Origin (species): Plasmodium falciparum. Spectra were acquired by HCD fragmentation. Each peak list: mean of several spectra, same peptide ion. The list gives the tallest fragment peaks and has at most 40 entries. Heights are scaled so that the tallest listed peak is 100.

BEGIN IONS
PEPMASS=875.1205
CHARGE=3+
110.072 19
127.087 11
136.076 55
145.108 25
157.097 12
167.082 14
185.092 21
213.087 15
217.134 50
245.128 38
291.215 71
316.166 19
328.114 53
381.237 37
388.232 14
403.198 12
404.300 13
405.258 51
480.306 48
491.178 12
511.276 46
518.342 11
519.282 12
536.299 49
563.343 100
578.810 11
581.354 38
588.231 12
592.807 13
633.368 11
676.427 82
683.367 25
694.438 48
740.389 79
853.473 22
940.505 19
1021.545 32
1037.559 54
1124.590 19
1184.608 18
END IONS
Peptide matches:
1. (itraq4)-VHVTLPDDYPFASPSIGFMNK(itraq4) | very strong
Elemental formula: C116[13C]6H183N27[15N]2O33S
Matched intensity: 96%
Fragment ions:
| m/z | ion |
|---|---|
| 110.072 | imm. H |
| 136.076 | imm. Y |
| 145.108 | intact tag |
| 157.097 | internal-SP-CO |
| 167.082 | internal-SP-H2O |
| 185.092 | internal-SP |
| 213.087 | internal-PD |
| 217.134 | internal-PF-CO |
| 245.128 | internal-PF |
| 291.215 | y1 |
| 316.166 | internal-PFA |
| 328.114 | internal-PDD |
| 381.237 | b2 |
| 388.232 | y2-NH3 |
| 403.198 | internal-PFAS |
| 405.258 | y2 |
| 480.306 | b3 |
| 491.178 | internal-PDDY |
| 511.276 | b8²⁺ |
| 519.282 | y8²⁺ |
| 536.299 | y3 |
| 563.343 | b4-H2O |
| 581.354 | b4 |
| 588.231 | internal-PDDYP |
| 592.807 | b9²⁺ |
| 676.427 | b5-H2O |
| 683.367 | y4 |
| 694.438 | b5 |
| 740.389 | y5 |
| 853.473 | y6 |
| 940.505 | y7 |
| 1021.545 | b8 |
| 1037.559 | y8 |
| 1124.590 | y9 |
| 1184.608 | b9 |